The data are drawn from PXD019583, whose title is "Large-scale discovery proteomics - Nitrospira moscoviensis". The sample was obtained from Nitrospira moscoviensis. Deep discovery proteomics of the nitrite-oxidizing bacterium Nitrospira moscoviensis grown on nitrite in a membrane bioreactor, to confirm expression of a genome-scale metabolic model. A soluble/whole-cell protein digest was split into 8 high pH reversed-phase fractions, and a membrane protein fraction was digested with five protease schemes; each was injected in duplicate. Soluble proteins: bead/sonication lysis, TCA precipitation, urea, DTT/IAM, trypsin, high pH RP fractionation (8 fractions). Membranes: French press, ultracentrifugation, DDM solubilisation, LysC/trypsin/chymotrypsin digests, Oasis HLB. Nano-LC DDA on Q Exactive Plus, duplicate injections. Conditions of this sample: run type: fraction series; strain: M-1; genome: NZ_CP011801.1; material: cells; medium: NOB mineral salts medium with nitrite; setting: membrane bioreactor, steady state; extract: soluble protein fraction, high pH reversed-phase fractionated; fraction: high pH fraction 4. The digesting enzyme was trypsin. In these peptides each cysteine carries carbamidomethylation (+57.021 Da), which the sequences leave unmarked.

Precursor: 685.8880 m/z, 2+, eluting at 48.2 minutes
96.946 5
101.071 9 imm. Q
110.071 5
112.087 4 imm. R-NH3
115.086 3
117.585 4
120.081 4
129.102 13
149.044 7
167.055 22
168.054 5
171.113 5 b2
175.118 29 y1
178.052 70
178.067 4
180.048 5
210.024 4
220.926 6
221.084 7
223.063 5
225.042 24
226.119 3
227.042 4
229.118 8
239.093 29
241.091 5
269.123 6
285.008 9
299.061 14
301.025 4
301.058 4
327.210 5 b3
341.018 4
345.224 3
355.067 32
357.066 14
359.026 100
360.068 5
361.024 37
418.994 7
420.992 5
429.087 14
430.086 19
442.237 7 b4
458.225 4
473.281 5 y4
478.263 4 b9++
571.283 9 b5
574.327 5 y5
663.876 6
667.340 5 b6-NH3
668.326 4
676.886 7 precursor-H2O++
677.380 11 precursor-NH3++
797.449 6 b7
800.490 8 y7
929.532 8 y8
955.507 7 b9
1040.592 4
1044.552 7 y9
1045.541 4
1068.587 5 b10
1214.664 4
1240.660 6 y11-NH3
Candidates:
  IGRDELLTGLQR	99%
Modifications: none
Elemental formula: C58H103N19O19
Explained intensity: 22%
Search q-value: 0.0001
Observed mass: 1369.761 Da
Residues whose order the peaks leave open: I1-G2